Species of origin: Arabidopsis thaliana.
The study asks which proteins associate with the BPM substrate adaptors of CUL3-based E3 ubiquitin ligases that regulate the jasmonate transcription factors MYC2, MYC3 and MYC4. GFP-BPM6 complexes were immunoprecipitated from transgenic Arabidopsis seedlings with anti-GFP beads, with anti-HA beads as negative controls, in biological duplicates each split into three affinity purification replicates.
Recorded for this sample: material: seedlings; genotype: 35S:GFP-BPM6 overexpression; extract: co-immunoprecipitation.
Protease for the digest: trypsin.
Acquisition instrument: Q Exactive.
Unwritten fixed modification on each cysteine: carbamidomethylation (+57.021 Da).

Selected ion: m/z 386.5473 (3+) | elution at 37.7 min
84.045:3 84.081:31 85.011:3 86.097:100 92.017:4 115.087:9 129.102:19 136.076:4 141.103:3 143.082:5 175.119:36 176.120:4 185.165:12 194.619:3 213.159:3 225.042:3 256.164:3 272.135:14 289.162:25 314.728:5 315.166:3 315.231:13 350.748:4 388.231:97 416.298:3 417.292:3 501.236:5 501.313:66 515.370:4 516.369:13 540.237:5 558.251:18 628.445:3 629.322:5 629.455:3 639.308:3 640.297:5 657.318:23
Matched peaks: 175.12 [y1], 289.16 [y2], 388.23 [y3], 194.62 [y3²⁺], 501.31 [y4], 558.25 [b5], 657.32 [b6], 272.14 [y2-NH3], 540.24 [b5-H2O], 639.31 [b6-H2O], 640.30 [b6-NH3], 629.32 [a6], 185.17 [internal VI-CO], 213.16 [internal VI], 84.05 [immonium E-H2O], 84.08 [immonium K-NH3], 86.10 [immonium L/I], 176.12 [y1+i]
Best candidate: KNEEGVIVNR 99%
Modified residues: none; Molecular formula: C48H84N16O17; Calculated mass: 1156.6200 Da; Error: +0.0 ppm; Share of listed intensity explained: 80%; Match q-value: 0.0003; Neutral mass: 1156.620 Da